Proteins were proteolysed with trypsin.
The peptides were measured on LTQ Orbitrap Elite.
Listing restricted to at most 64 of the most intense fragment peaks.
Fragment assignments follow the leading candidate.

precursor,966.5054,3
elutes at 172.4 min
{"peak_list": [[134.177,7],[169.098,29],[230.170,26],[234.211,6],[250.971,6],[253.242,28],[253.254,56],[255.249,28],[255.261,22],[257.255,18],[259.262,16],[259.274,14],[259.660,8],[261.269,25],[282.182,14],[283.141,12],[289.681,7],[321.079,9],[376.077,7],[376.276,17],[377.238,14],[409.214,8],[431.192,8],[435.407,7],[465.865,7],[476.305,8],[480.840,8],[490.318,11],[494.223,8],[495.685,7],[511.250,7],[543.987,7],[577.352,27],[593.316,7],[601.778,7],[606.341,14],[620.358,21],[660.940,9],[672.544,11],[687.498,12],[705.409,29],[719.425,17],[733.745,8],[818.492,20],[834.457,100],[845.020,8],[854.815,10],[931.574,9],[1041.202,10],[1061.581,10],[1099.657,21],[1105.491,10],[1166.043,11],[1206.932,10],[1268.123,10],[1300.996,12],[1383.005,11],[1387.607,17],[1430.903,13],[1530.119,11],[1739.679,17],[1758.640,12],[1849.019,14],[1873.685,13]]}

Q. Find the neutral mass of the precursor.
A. 2896.494 Da [(m/z − 1.00728) × 3].

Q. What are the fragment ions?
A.
ion	m/z
tag ion	230.170
internal-PAI	282.182
internal-PAN	283.141
y1	376.276
b1	377.238
b2	476.305
y3	490.318
internal-PANLD	511.250
y4	577.352
b4	620.358
y5	705.409
b5	719.425
y6	818.492
b6	834.457
y7	931.574
y9	1099.657

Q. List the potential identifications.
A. [+229.1629]-FVSGVDPANLDMC[+57.0215]YPAIIQSGGK[+229.1629]
Estimated confidence: 0.99

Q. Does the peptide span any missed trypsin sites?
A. No missed cleavages.

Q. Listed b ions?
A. b1, b2, b4, b5 and b6.